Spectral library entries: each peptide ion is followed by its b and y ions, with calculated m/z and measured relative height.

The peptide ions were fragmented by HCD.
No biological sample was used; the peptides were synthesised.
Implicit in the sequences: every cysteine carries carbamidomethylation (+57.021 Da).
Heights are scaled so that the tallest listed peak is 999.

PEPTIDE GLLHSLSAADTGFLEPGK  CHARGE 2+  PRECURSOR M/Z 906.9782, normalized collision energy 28
147.113|50 <y1+>
171.113|15 <b2+>
204.134|40 <y2+>
284.197|14 <b3+>
301.187|999 <y3+>
421.256|215 <b4+>
430.230|113 <y4+>
483.256|5 <b10++>
508.288|178 <b5+>
543.314|58 <y5+>
553.280|21 <y11++>
562.291|7 <b12++>
621.372|162 <b6+>
635.825|18 <b13++>
690.382|61 <y6+>
692.367|13 <b14++>
708.404|96 <b7+>
747.404|41 <y7+>
756.888|52 <b15++>
765.383|375 <y15++>
779.441|67 <b8+>
821.925|80 <y16++>
848.451|129 <y8+>
850.478|66 <b9+>
963.478|59 <y9+>
965.505|105 <b10+>
1034.515|116 <y10+>
1066.553|35 <b11+>
1105.552|121 <y11+>
1123.574|40 <b12+>
1192.584|229 <y12+>
1270.643|75 <b13+>
1305.668|115 <y13+>
1383.727|76 <b14+>
1392.701|187 <y14+>
1512.769|230 <b15+>
1529.759|28 <y15+>

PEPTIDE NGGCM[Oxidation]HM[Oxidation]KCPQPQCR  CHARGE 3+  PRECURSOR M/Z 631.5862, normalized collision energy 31
172.072|72 <b2+>
175.119|41 <y1+>
229.093|37 <b3+>
280.634|97 <y4++>
335.150|24 <y2+>
393.190|232 <y6++>
473.205|95 <y7++>
537.253|66 <y8++>
554.693|146 <b9++>
560.261|999 <y4+>
603.220|40 <b10++>
610.770|66 <y9++>
667.249|75 <b11++>
673.218|32 <b6+>
679.300|95 <y10++>
688.320|42 <y5+>
752.817|36 <y11++>
785.372|727 <y6+>
861.344|33 <y13++>
889.854|29 <y14++>
945.403|96 <y7+>

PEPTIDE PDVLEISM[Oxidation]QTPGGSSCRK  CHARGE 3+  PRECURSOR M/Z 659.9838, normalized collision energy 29
147.113|229 <y1+>
213.087|545 <b2+>
312.155|416 <b3+>
424.706|423 <y8++>
425.239|95 <b4+>
475.230|63 <y9++>
550.277|76 <y4+>
554.282|332 <b5+>
667.366|180 <b6+>
694.330|123 <y6+>
712.835|227 <y13++>
751.352|173 <y7+>
777.356|208 <y14++>
833.898|201 <y15++>
848.404|999 <y8+>
883.432|255 <y16++>
940.946|127 <y17++>
949.452|136 <y9+>

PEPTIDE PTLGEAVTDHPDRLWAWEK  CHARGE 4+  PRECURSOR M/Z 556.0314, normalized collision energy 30
147.113|235 <y1+>
199.108|396 <b2+>
276.155|64 <y2+>
369.213|83 <b4+>
446.563|168 <y10+++>
462.235|102 <y3+>
494.772|66 <y7++>
498.256|100 <b5+>
511.251|145 <b10++>
518.588|100 <y12+++>
533.272|80 <y4+>
551.611|81 <y13+++>
552.285|94 <y8++>
569.293|205 <b6+>
575.290|210 <y14+++>
600.812|521 <y9++>
618.304|81 <y15+++>
637.311|361 <y16+++>
649.323|59 <b17+++>
668.361|132 <b7+>
669.341|622 <y10++>
675.006|411 <y17+++>
692.338|84 <b18+++>
708.688|146 <y18+++>
719.351|78 <y5+>
726.855|215 <y11++>
777.378|800 <y12++>
826.913|377 <y13++>
862.431|499 <y14++>
880.442|61 <b16++>
884.436|70 <b9+>
926.952|218 <y15++>
955.463|999 <y16++>
1200.616|68 <y9+>

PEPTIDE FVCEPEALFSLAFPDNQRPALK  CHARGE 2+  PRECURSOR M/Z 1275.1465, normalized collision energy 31
247.144|154 <b2+>
260.197|28 <y2+>
407.175|267 <b3+>
428.287|112 <y4+>
536.217|180 <b4+>
584.388|50 <y5+>
712.446|39 <y6+>
826.489|342 <y7+>
833.350|140 <b7+>
946.434|166 <b8+>
1007.541|344 <y18++>
1038.569|999 <y9+>
1072.063|45 <y19++>
1093.502|45 <b9+>
1152.078|124 <y20++>
1180.534|46 <b10+>
1185.637|500 <y10+>
1256.675|478 <y11+>
1364.656|38 <b12+>
1369.759|178 <y12+>
1456.791|440 <y13+>
1511.724|34 <b13+>
1603.859|345 <y14+>
1716.943|155 <y15+>
1787.980|73 <y16+>

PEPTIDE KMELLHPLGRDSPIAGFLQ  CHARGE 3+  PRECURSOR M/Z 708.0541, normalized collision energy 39
147.076|999 <y1+>
260.160|140 <y2+>
389.185|83 <b3+>
502.269|173 <b4+>
615.353|354 <b5+>
645.853|91 <b11++>
689.369|293 <b12++>
737.895|227 <b13++>
752.412|586 <b6+>
754.404|57 <y14++>
794.437|216 <b14++>
829.956|113 <b15++>
849.465|88 <b7+>
858.467|699 <b16++>
932.001|200 <b17++>
932.010|200 <y17++>
947.483|53 <y9+>